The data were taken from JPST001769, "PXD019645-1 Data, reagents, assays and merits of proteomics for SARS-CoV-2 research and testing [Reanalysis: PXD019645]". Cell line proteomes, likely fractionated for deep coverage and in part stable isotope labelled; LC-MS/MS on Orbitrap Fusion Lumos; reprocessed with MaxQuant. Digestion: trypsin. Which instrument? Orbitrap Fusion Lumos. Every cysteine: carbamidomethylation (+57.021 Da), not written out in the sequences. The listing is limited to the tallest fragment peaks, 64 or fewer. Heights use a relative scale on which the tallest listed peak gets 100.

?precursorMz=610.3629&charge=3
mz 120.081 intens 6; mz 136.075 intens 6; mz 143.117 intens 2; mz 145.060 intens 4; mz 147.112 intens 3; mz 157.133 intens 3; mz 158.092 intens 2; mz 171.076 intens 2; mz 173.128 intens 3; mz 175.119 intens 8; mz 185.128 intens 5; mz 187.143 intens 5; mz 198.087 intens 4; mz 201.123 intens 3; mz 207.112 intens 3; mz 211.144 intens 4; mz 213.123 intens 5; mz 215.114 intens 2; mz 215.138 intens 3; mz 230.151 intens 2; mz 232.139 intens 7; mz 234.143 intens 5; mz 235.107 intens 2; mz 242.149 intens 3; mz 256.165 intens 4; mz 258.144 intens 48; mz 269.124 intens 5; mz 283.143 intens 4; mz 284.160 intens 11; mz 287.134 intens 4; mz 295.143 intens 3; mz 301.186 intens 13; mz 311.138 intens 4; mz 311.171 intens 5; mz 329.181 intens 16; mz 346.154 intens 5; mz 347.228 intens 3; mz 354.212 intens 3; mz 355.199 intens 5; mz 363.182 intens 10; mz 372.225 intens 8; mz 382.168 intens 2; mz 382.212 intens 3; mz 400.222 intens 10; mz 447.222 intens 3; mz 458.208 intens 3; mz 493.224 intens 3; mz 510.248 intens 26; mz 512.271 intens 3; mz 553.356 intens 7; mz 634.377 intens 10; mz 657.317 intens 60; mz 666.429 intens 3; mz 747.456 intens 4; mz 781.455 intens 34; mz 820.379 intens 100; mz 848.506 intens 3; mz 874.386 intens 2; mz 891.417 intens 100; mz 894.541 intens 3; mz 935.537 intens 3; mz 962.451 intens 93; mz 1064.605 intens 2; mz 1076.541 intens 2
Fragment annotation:
147.112	y1 +K
234.143	y2 +S
347.228	y3 +I
634.377	y6 +STV
747.456	y7 +L
848.506	y8 +T
935.537	y9 +S
666.429	b6
781.455	b7 +D
894.541	b8 +L
215.138	y4-NH3++
175.119	b3-H2O++
1064.605	b10-H2O
Top candidate: LRPSVLDLSTLSTVISK
Certainty: strong, 90%
Calculated monoisotopic mass: 1828.0670 Da
Mass error: -0.1 ppm
Explained intensity: 12%
Backbone bonds with an ion: 9 of 16
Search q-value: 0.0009
Neutral mass: 1828.067 Da
Order not fixed by the main ion series: L1-L6, S12-V14
Looks chimeric with: SGLAAYFFMGR [z=2] - b2 145.060, y2 232.139, b3 258.144, b4 329.181, y3 363.182, y4 510.248, y5 657.317, y6 820.379, y7 891.417, y8 962.451